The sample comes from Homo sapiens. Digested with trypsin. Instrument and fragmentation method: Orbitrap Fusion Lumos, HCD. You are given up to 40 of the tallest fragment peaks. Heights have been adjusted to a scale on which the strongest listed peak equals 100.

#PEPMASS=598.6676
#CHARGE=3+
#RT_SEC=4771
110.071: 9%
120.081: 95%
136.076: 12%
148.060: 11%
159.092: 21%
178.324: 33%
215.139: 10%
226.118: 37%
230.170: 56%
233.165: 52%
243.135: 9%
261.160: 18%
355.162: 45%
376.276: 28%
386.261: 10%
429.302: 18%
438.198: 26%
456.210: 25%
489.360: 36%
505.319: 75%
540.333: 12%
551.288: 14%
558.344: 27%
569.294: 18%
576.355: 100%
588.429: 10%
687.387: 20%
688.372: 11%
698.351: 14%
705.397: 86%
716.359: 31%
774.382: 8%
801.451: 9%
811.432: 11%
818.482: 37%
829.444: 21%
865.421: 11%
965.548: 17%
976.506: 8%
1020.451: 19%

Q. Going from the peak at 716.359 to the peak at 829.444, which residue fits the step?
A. Delta = 113.085; match: leucine or isoleucine (L/I) (residue mass 113.084).

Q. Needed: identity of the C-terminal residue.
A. The residue is glutamate (E).

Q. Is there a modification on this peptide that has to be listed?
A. Yes. Modification entry: a TMT 6/10/11-plex tag on K12.

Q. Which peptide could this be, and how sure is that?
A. LFPQETLFLEAK(+229.16)E - 99%

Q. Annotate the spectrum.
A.
Imm-F 120.081
y1 148.060
int(TL) 215.139
int(PQ) 226.118
whole tag 230.170
a2 233.165
int(LE) 243.135
b2 261.160
int(PQE) 355.162
int(AK(+229.16)) 429.302
int(PQET) 456.210
y2 505.319
y3-H2O 558.344
int(PQETL) 569.294
y3 576.355
y4-H2O 687.387
y4-NH3 688.372
b6-H2O 698.351
y4 705.397
b6 716.359
y5-NH3 801.451
b7-H2O 811.432
y5 818.482
b7 829.444
y6 965.548
b8 976.506

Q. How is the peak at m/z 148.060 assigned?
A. What appears at m/z 148.060 is y1, namely the last residue (E), charge 1+.

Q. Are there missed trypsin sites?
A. After K12; 1 in total.